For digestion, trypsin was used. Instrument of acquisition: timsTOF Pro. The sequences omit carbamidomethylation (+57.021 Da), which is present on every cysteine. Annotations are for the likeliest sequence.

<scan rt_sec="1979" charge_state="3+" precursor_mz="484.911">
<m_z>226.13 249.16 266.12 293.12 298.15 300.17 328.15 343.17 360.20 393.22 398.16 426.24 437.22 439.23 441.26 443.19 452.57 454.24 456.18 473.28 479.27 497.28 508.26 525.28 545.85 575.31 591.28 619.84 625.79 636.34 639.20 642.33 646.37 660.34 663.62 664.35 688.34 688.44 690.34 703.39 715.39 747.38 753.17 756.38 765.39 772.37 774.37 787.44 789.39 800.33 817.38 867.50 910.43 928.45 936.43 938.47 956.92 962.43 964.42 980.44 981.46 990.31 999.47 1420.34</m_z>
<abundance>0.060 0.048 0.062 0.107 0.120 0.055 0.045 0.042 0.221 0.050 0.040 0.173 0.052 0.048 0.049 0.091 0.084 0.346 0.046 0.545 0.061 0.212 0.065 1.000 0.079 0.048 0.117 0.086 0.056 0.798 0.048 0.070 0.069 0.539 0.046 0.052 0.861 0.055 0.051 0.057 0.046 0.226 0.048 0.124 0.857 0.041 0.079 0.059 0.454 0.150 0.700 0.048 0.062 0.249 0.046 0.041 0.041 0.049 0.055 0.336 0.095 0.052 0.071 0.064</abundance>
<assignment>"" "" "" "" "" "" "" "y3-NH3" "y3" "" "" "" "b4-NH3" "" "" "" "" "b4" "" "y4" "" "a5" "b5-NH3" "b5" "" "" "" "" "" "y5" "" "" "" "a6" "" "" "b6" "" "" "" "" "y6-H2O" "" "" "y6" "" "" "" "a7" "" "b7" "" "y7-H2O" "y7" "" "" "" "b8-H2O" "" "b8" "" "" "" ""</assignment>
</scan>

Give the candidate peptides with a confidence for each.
{"RAPEAYEYLANR": "secure, 99%"}

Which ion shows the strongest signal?
m/z 525.28 is labelled b5, which refers to the first 5 residues (RAPEA), charge 1+.